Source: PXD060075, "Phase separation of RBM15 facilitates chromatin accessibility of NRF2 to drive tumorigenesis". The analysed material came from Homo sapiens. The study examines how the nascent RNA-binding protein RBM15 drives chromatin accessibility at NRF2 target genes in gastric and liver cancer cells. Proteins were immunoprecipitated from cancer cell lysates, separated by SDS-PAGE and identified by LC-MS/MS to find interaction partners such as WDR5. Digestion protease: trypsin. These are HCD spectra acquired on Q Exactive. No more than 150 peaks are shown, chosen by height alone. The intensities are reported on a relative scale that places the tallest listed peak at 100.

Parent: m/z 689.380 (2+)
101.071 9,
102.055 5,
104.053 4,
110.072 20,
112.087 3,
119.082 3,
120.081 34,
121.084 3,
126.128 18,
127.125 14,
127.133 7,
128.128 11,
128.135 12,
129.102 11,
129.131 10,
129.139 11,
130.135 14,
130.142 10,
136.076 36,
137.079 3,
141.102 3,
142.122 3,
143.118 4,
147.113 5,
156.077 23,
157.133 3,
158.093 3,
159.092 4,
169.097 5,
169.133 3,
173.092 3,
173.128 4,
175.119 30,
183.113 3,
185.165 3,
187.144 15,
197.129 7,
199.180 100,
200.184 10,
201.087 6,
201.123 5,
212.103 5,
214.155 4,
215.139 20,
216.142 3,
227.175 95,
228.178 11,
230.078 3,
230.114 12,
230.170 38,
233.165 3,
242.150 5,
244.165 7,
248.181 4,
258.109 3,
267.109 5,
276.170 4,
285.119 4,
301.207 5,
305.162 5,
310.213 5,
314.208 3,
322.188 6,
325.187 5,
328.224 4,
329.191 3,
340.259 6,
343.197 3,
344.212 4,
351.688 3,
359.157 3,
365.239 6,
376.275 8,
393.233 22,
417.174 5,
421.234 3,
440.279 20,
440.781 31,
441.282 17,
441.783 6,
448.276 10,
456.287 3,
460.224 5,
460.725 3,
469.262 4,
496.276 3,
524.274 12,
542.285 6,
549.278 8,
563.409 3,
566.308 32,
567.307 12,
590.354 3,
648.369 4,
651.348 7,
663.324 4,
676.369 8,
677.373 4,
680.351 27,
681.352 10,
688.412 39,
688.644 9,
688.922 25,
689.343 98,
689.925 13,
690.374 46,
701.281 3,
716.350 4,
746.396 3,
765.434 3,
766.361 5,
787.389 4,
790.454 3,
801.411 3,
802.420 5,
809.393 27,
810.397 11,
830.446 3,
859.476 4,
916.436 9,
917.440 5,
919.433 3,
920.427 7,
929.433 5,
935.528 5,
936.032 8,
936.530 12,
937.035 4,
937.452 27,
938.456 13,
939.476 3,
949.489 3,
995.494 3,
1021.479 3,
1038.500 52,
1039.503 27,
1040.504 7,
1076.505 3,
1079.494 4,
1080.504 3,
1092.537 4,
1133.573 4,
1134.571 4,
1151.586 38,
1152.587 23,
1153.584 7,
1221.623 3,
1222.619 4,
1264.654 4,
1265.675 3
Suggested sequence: ILLTQENPFFR
Confidence: near certain, 99%
Modifications: none; Formula: C65H100N16O17; Calculated mass: 1376.7452 Da; Matched intensity: 46%; Bonds covered: 8 of 10; Protein match: RNA cytosine C(5)-methyltransferase NSUN2 (NSUN2, Q08J23); Protein's organism: Homo sapiens; Measured neutral mass: 1376.745 Da; Residues the ladder does not order: P8-F9
Fragment ions: 175.119 = y1, 322.188 = y2, 566.308 = y4, 680.351 = y5, 809.393 = y6, 937.452 = y7, 1038.500 = y8, 1151.586 = y9, 227.175 = b2, 340.259 = b3, 158.093 = y1-NH3, 305.162 = y2-NH3, 549.278 = y4-NH3, 663.324 = y5-NH3, 919.433 = y7-H2O, 920.427 = y7-NH3, 460.224 = y7-H2O^2, 1021.479 = y8-NH3, 1133.573 = y9-H2O, 199.180 = a2, 187.144 = internal-LT-CO, 197.129 = internal-LT-H2O, 212.103 = internal-NP, 215.139 = internal-LT, 230.114 = internal-TQ, 258.109 = internal-QE, 310.213 = internal-LLT-H2O, 325.187 = internal-LTQ-H2O, 328.224 = internal-LLT, 343.197 = internal-LTQ, 359.157 = internal-TQE, 101.071 = Q immonium, 102.055 = E immonium, 112.087 = R-NH3 immonium, 120.081 = F immonium, 121.084 = F immonium+i, 200.184 = a2+i, 216.142 = internal-LT+i, 228.178 = b2+i, 460.725 = y7-H2O^2+i, 567.307 = y4+i, 681.352 = y5+i, 810.397 = y6+i, 938.456 = y7+i, 1039.503 = y8+i, 1040.504 = y8+2i, 1134.571 = y9-H2O+i, 1152.587 = y9+i, 1153.584 = y9+2i